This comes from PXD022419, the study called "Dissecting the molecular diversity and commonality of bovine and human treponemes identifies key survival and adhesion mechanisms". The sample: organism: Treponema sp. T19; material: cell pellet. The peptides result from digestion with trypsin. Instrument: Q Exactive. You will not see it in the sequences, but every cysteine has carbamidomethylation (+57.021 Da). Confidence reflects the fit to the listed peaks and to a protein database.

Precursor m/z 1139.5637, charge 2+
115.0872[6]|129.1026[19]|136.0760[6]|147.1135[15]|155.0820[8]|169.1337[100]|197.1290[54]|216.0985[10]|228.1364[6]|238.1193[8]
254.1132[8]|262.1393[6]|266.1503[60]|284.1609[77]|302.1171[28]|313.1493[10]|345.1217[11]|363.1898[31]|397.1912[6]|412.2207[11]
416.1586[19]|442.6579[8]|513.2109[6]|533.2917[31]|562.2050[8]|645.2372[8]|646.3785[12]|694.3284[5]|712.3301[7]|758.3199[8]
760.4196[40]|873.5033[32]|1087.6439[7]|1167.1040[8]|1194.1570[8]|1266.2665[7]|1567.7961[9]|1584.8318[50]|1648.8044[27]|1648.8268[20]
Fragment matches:
147.1135,y1 +K
262.1393,y2 +D
363.1898,y3 +T
533.2917,y5 +GL
646.3785,y6 +L
760.4196,y7 +N
873.5033,y8 +L
1087.6439,y10 +TI
1648.8268,y15
216.0985,b3 +SGA
313.1493,b4 +P
412.2207,b5 +V
129.1026,y1-H2O
1584.8318,y15-CH4SO
266.1503,PVS-H2O internal
284.1609,PVS internal
Match: SGAPVSMPGMM(+15.99)ETILNLGLTDK
Reliability: weak
Competing matches: SGAPVSMPGM(+15.99)METILNLGLTDK [weak]
The doubt is over which residue is modified.
From protein: Pyruvate, phosphate dikinase (HMPREF9195_01459, A0AA87NQM2) | Neutral mass: 2277.113 Da